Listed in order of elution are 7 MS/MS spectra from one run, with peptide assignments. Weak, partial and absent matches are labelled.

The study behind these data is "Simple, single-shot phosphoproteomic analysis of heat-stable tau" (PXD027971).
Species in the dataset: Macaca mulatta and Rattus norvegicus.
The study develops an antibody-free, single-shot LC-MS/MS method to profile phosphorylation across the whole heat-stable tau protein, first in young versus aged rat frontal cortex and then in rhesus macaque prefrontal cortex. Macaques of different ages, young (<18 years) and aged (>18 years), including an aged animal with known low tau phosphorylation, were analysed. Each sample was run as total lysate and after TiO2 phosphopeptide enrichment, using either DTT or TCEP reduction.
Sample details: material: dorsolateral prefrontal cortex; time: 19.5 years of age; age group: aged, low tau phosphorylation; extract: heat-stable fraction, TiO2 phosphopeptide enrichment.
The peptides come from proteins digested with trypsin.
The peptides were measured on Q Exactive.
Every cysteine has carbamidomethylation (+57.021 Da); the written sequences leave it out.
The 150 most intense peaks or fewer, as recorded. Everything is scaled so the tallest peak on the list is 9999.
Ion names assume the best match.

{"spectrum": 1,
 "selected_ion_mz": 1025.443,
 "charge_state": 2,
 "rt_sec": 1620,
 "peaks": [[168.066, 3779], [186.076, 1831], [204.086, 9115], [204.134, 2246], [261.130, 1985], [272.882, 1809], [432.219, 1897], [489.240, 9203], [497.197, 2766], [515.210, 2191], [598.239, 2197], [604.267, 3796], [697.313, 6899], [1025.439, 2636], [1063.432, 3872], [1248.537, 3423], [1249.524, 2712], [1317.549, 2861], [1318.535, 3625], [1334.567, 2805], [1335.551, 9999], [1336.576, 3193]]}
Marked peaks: 204.134 = y2, 432.219 = y4, 489.240 = y5, 497.197 = b6-H2O, 515.210 = b6, 598.239 = b7-H2O, 604.267 = y6, 697.313 = b8-H2O, 1025.439 = precursor²⁺, 1063.432 = y11, 1317.549 = y14-H2O, 1335.551 = y14
Sequences that fit:
  GPSGTDTVSGQSNSGNN[Deamidated]GNNGK (fairly high, 85%)
Modified residues: deamidation on N17
Intensity explained: 60%

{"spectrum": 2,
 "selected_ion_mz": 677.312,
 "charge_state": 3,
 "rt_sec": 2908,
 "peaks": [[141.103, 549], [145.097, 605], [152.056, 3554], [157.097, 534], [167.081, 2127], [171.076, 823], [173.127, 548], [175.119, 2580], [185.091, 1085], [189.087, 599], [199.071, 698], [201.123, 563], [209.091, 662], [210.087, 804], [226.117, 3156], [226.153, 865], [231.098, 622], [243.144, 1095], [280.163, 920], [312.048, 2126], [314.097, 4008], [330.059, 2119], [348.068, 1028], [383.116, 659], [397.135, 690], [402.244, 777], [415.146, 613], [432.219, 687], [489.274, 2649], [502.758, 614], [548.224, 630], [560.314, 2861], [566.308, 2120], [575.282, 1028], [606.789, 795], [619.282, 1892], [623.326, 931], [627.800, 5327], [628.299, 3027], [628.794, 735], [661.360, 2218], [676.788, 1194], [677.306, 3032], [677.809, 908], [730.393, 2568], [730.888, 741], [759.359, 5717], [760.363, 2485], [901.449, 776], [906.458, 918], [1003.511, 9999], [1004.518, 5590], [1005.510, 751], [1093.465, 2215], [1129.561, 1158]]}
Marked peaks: 175.119 = y1, 402.244 = y4, 489.274 = y5, 560.314 = y6, 566.308 = y12²⁺, 623.326 = y13²⁺, 661.360 = y7, 730.393 = y15²⁺, 730.888 = y15²⁺ M+1, 906.458 = y10, 1003.511 = y11, 1004.518 = y11 M+1
Sequences that fit:
  ASS[Phospho]EDTLNKPGSTTASGVAR isolated at M+1 (low, 50%)
  AS[Phospho]SEDTLNKPGSTTASGVAR isolated at M+1 (low, 50%)
Species: Macaca mulatta

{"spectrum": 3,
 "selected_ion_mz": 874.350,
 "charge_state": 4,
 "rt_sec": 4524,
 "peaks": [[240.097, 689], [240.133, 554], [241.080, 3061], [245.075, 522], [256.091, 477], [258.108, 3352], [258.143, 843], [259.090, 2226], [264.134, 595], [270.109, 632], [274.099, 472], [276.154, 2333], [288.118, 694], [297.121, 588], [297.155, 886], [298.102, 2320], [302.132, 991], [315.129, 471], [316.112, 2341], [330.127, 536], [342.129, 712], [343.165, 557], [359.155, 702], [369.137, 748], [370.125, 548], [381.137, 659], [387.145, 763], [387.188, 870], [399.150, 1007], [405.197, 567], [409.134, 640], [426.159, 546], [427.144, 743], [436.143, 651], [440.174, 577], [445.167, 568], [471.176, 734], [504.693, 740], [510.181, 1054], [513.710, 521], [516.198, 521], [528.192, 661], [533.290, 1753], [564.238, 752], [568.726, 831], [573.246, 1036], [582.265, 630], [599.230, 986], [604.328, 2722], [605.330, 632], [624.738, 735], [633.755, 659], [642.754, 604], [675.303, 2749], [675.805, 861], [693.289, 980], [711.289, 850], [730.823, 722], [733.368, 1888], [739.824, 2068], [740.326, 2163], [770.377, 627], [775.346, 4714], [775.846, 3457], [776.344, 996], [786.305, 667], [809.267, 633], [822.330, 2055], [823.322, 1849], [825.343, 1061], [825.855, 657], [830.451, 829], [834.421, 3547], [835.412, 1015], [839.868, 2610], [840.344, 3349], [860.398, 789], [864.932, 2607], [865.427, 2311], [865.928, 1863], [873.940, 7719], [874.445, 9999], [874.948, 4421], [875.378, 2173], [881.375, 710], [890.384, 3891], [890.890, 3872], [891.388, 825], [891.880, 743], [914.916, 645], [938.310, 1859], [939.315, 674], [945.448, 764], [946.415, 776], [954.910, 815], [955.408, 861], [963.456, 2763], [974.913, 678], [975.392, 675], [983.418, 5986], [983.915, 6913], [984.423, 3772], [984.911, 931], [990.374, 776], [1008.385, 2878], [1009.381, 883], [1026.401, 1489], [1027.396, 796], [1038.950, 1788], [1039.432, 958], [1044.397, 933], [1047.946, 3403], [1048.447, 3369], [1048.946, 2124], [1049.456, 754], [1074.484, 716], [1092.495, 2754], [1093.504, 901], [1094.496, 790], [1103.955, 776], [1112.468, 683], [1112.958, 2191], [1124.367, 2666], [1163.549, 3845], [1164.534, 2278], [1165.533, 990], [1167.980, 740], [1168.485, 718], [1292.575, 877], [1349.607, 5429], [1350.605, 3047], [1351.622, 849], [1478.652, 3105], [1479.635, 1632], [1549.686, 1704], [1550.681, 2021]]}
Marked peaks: 240.097 = internal EQ-H2O, 241.080 = internal EE-H2O, 256.091 = b3-H2O, 258.108 = internal EQ, 258.143 = y2-H2O, 259.090 = internal EE, 270.109 = internal GET-H2O, 274.099 = b3, 276.154 = y2, 288.118 = internal GET, 297.121 = internal GEQ-H2O, 298.102 = internal EEG-H2O, 302.132 = internal TEA, 315.129 = internal GEQ, 316.112 = internal EEG, 330.127 = internal EAE, 387.188 = y3-H2O, 405.197 = y3, 533.290 = y4, 582.265 = y10²⁺, 604.328 = y5, 605.330 = y5 M+1, 675.303 = y12²⁺, 675.805 = y12²⁺ M+1, 730.823 = y13-H2O²⁺, 733.368 = y6, 739.824 = y13²⁺, 740.326 = y13²⁺ M+1, 775.346 = y14²⁺, 775.846 = y14²⁺ M+1, 776.344 = y14²⁺ M+2, 809.267 = b7-H2O, 834.421 = y7, 839.868 = y15²⁺, 881.375 = y16-H2O²⁺, 890.384 = y16²⁺, 890.890 = y16²⁺ M+1, 891.388 = y16²⁺ M+2, 938.310 = b8-H2O, 939.315 = b8-H2O M+1, 945.448 = y8-H2O, 946.415 = y17-NH3²⁺, 954.910 = y17²⁺, 955.408 = y17²⁺ M+1, 963.456 = y8, 974.913 = y18-NH3²⁺, 975.392 = y26³⁺, 983.418 = y18²⁺, 983.915 = y18²⁺ M+1, 984.423 = y18²⁺ M+2, 1038.950 = y19-H2O²⁺, 1039.432 = y19-NH3²⁺, 1044.397 = b10-H3PO4, 1047.946 = y19²⁺, 1048.447 = y19²⁺ M+1, 1048.946 = y19²⁺ M+2, 1049.456 = y19²⁺ M+3, 1074.484 = y9-H2O, 1092.495 = y9, 1093.504 = y9 M+1, 1103.955 = y20-NH3²⁺, 1112.468 = y20²⁺, 1124.367 = b10-H2O, 1163.549 = y10, 1167.980 = y21-NH3²⁺, 1168.485 = y21-NH3²⁺ M+1, 1292.575 = y11, 1349.607 = y12, 1350.605 = y12 M+1, 1478.652 = y13, 1549.686 = y14, 1550.681 = y14 M+1
Sequences that fit:
  EGSS[Phospho]EKEEGEQEEGETEAEGEAEETEAKEEK isolated at M+1 (low, 55%)
  EGS[Phospho]SEKEEGEQEEGETEAEGEAEETEAKEEK isolated at M+1 (low, 45%)
Species: Macaca mulatta

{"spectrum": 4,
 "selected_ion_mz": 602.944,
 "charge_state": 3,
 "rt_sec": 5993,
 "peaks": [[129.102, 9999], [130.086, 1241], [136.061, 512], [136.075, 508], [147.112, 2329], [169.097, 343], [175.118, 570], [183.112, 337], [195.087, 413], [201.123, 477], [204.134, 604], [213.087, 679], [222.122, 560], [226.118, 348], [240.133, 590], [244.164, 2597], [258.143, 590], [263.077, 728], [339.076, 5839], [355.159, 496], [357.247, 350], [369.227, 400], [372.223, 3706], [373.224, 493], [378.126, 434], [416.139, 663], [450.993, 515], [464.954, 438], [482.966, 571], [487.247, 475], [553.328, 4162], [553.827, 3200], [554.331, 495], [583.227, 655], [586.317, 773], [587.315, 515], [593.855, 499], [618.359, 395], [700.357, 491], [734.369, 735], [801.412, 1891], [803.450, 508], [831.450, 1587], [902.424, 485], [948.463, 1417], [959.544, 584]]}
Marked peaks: 129.102 = y1-H2O, 130.086 = y1-NH3, 147.112 = y1, 204.134 = y2, 226.118 = internal PAG, 258.143 = y3-NH3, 372.223 = y4, 373.224 = y4 M+1, 416.139 = b4, 487.247 = y5, 586.317 = y6, 587.315 = y6 M+1, 700.357 = y7, 801.412 = y8
Sequences that fit:
  N[Deamidated]GNELSDFQTNVDPAGK (medium, 75%)
  NGN[Deamidated]ELSDFQTNVDPAGK (very low, 10%)

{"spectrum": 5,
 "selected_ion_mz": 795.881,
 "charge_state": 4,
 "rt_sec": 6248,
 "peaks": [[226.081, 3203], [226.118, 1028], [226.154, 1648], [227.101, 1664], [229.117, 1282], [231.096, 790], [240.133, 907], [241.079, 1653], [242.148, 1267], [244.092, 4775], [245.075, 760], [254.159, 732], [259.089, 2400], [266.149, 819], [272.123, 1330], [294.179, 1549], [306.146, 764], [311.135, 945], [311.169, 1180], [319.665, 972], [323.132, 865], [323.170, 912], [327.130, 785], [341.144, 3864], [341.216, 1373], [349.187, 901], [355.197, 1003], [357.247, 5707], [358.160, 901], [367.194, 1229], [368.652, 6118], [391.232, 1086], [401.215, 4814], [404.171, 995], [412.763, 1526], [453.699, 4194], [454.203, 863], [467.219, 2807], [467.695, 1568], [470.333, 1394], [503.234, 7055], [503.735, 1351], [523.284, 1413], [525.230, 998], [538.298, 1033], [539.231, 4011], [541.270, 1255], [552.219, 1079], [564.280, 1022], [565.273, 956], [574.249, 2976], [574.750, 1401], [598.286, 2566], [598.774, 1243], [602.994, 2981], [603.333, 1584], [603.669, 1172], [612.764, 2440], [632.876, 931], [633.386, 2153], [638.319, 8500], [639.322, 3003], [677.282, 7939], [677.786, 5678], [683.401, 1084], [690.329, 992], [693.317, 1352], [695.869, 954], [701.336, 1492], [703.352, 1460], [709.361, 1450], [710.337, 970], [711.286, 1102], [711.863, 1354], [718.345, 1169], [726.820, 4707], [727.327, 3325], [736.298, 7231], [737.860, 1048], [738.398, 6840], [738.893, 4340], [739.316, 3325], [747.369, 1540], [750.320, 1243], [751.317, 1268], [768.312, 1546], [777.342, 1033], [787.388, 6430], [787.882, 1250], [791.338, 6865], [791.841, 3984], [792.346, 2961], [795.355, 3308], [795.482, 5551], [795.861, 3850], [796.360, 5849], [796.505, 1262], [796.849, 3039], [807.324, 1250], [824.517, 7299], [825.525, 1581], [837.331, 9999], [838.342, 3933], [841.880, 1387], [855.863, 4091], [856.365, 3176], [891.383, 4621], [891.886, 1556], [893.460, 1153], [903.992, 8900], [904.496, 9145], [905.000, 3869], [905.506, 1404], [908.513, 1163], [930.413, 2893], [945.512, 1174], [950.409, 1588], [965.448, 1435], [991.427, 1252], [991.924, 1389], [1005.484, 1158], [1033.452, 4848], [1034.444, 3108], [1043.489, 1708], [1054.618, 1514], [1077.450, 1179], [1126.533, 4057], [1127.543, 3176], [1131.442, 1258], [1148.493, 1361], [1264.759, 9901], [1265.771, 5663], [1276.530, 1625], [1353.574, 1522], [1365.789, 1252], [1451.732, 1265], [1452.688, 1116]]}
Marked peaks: 311.169 = internal PVN, 323.132 = internal NEP-H2O, 341.144 = internal NEP, 355.197 = internal PEK, 357.247 = y3, 412.763 = y7²⁺, 467.695 = b9-H3PO4²⁺, 470.333 = y4, 574.249 = b11-H3PO4²⁺, 574.750 = b11-H3PO4²⁺ M+1, 602.994 = y16³⁺, 603.333 = y16³⁺ M+1, 603.669 = y16³⁺ M+2, 632.876 = y11²⁺, 683.401 = y12²⁺, 736.298 = b13²⁺, 824.517 = y7, 825.525 = y7 M+1, 837.331 = b8-H3PO4, 838.342 = b8-H3PO4 M+1, 903.992 = y16²⁺, 904.496 = y16²⁺ M+1, 905.000 = y16²⁺ M+2, 905.506 = y16²⁺ M+3, 1033.452 = b10-H3PO4, 1054.618 = y9, 1131.442 = b10, 1264.759 = y11, 1265.771 = y11 M+1, 1276.530 = b12-H3PO4, 1365.789 = y12
Sequences that fit:
  IT[Phospho]N[Deamidated]HEDGSPVNEPNETTPLTEPEKLPLK (fairly high, 90%)
Modified residues: phosphorylation on T2 and deamidation on N3
Intensity explained: 31%

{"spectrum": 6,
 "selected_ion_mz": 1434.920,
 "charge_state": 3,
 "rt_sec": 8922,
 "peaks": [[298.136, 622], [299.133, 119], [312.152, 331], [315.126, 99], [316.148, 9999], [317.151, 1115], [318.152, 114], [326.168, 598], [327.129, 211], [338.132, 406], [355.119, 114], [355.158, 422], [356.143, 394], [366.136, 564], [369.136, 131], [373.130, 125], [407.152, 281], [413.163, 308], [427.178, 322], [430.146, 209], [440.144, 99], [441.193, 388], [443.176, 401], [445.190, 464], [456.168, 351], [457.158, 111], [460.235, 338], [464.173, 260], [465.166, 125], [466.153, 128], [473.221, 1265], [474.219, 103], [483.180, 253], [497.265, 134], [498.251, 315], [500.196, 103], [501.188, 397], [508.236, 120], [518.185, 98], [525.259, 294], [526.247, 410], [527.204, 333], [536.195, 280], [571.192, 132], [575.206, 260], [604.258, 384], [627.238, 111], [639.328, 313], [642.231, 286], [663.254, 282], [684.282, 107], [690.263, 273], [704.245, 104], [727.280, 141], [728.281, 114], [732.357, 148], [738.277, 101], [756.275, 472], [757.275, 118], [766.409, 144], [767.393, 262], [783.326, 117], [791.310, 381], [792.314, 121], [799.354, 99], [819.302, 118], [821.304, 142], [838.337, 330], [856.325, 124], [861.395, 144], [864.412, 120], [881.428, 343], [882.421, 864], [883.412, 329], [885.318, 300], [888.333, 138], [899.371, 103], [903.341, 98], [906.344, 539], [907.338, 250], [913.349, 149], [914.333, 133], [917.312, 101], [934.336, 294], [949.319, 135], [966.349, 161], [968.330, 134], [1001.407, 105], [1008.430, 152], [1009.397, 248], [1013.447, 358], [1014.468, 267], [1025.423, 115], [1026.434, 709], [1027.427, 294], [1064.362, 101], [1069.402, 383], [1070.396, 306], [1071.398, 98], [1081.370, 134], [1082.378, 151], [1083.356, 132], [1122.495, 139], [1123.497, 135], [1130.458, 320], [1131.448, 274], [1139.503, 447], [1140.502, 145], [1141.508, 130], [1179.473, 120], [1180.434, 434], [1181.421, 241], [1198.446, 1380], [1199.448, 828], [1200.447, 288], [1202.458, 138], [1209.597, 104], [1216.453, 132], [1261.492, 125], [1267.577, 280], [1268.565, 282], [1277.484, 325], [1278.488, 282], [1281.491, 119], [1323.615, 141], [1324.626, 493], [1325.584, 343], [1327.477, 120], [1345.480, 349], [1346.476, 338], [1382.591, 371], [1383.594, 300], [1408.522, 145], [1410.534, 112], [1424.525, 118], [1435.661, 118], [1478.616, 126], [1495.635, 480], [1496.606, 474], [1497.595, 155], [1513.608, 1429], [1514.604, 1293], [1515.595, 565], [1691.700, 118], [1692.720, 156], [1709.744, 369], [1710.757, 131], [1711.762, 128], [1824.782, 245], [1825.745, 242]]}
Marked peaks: 298.136 = y3-H2O, 312.152 = internal PVD, 315.126 = internal NEA, 316.148 = y3, 317.151 = y3 M+1, 318.152 = y3 M+2, 327.129 = internal PDN, 338.132 = internal PQ[Deamidated]E-H2O, 355.119 = b3-H2O, 355.158 = internal EGAP, 356.143 = internal PQ[Deamidated]E, 373.130 = b3, 407.152 = internal YQD, 413.163 = internal PQ[Deamidated]EG, 427.178 = y4-H2O, 430.146 = b4, 440.144 = internal YEM[Oxidation], 443.176 = internal PSEE, 445.190 = y4, 456.168 = internal PDNE, 464.173 = internal GYQD, 483.180 = b5-H2O, 500.196 = internal PSEEG, 501.188 = b5, 526.247 = internal PQ[Deamidated]EGI, 527.204 = internal PDNEA, 536.195 = internal QDYE, 639.328 = internal PQ[Deamidated]EGIL, 663.254 = internal PSEEGY, 690.263 = internal PDNEAY, 727.280 = b7, 728.281 = b7 M+1, 856.325 = b8, 913.349 = b9, 1008.430 = b10-H2O, 1009.397 = b10-NH3, 1026.434 = b10, 1122.495 = b11-NH3, 1123.497 = b11-NH3 M+1, 1139.503 = b11, 1140.502 = b11 M+1, 1141.508 = b11 M+2, 1267.577 = b12, 1382.591 = b13, 1383.594 = b13 M+1, 1495.635 = b14-H2O, 1496.606 = b14-NH3, 1513.608 = y13, 1514.604 = y13 M+1, 1515.595 = y13 M+2, 1692.720 = b16-NH3, 1709.744 = b16, 1710.757 = b16 M+1, 1711.762 = b16 M+2, 1824.782 = b17
Sequences that fit:
  NEEGAPQ[Deamidated]EGILQDMPVDPDNEAYEM[Oxidation]PSEEGYQDYEPEA (medium, 65%)
  NEEGAPQ[Deamidated]EGILQDMPVDP[Oxidation]DNEAYEMPSEEGYQDYEPEA (very low, 20%)
Species: Macaca mulatta

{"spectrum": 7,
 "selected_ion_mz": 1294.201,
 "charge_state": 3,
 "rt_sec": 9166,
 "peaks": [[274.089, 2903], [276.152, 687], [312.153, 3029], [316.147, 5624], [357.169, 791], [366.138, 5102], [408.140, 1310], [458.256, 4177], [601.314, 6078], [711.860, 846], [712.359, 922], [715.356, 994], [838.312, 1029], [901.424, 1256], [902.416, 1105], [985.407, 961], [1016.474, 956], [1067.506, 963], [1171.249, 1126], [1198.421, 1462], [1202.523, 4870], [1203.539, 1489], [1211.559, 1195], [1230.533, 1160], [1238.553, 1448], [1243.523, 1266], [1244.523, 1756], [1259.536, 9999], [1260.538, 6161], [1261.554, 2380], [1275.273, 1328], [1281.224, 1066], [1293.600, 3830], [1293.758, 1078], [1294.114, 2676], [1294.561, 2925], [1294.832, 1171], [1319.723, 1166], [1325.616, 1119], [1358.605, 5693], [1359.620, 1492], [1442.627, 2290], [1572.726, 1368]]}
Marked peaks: 276.152 = y2, 408.140 = internal YED, 601.314 = y5, 715.356 = y6, 901.424 = y7, 1016.474 = y8, 1202.523 = y10, 1238.553 = y22²⁺, 1259.536 = y11, 1260.538 = y11 M+1, 1358.605 = y12, 1359.620 = y12 M+1, 1572.726 = y14
Sequences that fit:
  LY[Phospho]T[Phospho]DDEDDIYKANNIAYEDVVGGEDWNPVEEK isolated at M+2 (very low, 35%)
  LYT[Phospho]DDEDDIY[Phospho]KANNIAYEDVVGGEDWNPVEEK isolated at M+2 (very low, 20%)
  LY[Phospho]TDDEDDIY[Phospho]KANNIAYEDVVGGEDWNPVEEK isolated at M+2 (very low, 10%)
  LYT[Phospho]DDEDDIYKANNIAY[Phospho]EDVVGGEDWNPVEEK isolated at M+2 (very low, 5%)